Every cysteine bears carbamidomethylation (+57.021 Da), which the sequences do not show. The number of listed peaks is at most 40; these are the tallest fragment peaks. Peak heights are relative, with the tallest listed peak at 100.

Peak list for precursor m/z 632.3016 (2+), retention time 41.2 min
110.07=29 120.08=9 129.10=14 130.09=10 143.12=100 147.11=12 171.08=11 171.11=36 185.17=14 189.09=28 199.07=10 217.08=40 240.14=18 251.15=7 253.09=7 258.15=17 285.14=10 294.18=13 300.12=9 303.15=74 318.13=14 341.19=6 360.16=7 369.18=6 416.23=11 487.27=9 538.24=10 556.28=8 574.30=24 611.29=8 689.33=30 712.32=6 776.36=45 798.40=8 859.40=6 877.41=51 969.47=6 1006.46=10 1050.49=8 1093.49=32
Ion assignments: y2 +HF 303.15, y3 +L 416.23, y4 +A 487.27, y5 +S 574.30, y6 +N(+0.98) 689.33, y7 +S 776.36, y8 +T 877.41, y9 +E 1006.46, y10 +S 1093.49, b2 +GI 171.11, b3 +S 258.15, y2-H2O 285.14, y8-H2O 859.40, y10-H2O²⁺ 538.24, b3-H2O 240.14, b4-H2O 369.18, a2 143.12, int TS-H2O 171.08, int TS 189.09, int SE-H2O 199.07, int SE 217.08, int LH 251.15, int SET-H2O 300.12, int SET 318.13, imm H 110.07, imm F 120.08
Proposed peptide: GISETSN(+0.98)SALHF
Certainty: high, 99%
Chemical formula: C54H82N14O21
Calculated mass: 1262.5779 Da
Precursor mass error: +8.5 ppm
Matched intensity: 84%
Organism: Homo sapiens
Observed mass: 1262.589 Da

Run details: The biological material was derived from Homo sapiens. Precursor fragmentation: HCD.